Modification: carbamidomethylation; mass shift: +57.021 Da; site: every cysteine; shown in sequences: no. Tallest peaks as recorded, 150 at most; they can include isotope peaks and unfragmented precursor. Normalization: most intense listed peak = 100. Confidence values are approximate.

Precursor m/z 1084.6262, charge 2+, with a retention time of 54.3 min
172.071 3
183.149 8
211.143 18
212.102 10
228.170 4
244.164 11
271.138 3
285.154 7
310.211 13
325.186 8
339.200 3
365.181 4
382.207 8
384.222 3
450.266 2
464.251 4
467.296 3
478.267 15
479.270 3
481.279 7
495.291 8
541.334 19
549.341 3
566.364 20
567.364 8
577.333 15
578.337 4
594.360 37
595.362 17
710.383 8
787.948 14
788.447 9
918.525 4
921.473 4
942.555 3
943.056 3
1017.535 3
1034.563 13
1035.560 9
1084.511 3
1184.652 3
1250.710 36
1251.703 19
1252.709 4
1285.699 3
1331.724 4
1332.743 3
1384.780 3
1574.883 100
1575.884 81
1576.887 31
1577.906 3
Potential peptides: {"GNLPLVPNIPNLSANIPTVPK": "fairly high, 90%"}
PTMs: none
Formula: C99H166N26O28
Monoisotopic mass: 2167.2365 Da
Mass error: +0.6 ppm
Share of listed intensity explained: 85%
Source protein: Uncharacterized protein (NEZAVI_LOCUS11039, A0A9P0MP64)
Neutral mass: 2167.238 Da
Fragment ions: 1574.88 y(15), 1575.88 y(15) isotope, 594.36 b(6), 1250.71 y(12), 1576.89 y(15) 2nd isotope, 566.36 a(6), 541.33 y(5), 1251.70 y(12) isotope, 211.14 int. LP, 595.36 b(6) isotope, 478.27 b(5)-NH3, 577.33 y(11)++, 787.95 y(15)++, 310.21 int. PLV, 244.16 y(2), 212.10 int. PN, 788.45 y(15)++ isotope, 382.21 b(4), 325.19 int. NLP, 567.36 a(6) isotope, 183.15 int. LP-CO, 495.29 b(5), 285.15 b(3), 1252.71 y(12) 2nd isotope, 365.18 b(4)-NH3, 918.53 b(9), 942.56 y(18)++, 467.30 a(5), 479.27 b(5)-NH3 isotope, 943.06 y(18)++ isotope, 172.07 b(2)

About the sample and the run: Origin (species): Nezara viridula. The sample: material: salivary glands; sex and stage: mature female; extract: soluble protein extract, trypsin digest. Digestion enzyme: trypsin. The instrument in this experiment was Q Exactive Plus.